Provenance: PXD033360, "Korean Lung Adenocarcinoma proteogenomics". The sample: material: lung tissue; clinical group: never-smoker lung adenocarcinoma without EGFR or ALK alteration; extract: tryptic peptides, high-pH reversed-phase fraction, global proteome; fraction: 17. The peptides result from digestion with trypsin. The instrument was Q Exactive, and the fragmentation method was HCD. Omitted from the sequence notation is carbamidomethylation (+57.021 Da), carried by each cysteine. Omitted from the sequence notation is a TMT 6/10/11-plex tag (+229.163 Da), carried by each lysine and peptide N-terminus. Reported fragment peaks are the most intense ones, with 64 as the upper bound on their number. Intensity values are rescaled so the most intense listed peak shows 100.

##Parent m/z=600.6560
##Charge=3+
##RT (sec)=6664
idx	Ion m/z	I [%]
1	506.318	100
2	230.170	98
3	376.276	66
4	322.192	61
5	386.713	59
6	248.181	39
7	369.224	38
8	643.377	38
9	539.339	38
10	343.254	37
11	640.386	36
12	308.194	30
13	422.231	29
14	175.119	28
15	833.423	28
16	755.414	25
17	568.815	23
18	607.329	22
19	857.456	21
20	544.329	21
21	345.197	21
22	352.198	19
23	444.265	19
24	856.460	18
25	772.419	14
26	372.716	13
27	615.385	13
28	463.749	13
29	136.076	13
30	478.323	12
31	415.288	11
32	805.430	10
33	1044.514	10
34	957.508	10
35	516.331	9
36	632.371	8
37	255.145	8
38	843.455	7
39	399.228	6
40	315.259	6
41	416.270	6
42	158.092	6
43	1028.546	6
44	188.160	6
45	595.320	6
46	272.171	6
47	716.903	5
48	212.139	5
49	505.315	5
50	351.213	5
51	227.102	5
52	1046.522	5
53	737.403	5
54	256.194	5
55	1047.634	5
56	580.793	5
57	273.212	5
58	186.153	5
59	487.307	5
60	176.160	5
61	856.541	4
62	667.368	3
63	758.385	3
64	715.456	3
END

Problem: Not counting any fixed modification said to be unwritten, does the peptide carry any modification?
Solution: No modifications to list.

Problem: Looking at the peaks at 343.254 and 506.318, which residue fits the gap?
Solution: The distance between the peaks is 163.064, which fits the residue mass of tyrosine (Y), 163.063.

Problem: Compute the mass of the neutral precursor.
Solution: Computed: 1798.946 Da. Method: (m/z − 1.00728) × 3.

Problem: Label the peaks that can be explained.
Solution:
y1	376.276
y2	539.339
y3	640.386
y4	755.414
y5	856.460
y6	957.508
y7	1028.546
b1	343.254
b2	506.318
b3	643.377
b3 2+	322.192
b4	772.419
b4 2+	386.713
b5	843.455
b5 2+	422.231
b8 2+	580.793
y4-H2O	737.403
b6-H2O 2+	463.749
a1	315.259
a2	478.323
a3	615.385
imm Y	136.076
whole tag	230.170

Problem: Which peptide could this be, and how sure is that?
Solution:
* LYHEATTDTYK: 99%
Another precursor seems to contribute: DVYPEPPR [z=2] - y1 175.119, y2 272.171, y3 369.224, b2 444.265, y5 595.320, b3 607.329, y6 758.385, b5 833.423, y7 857.456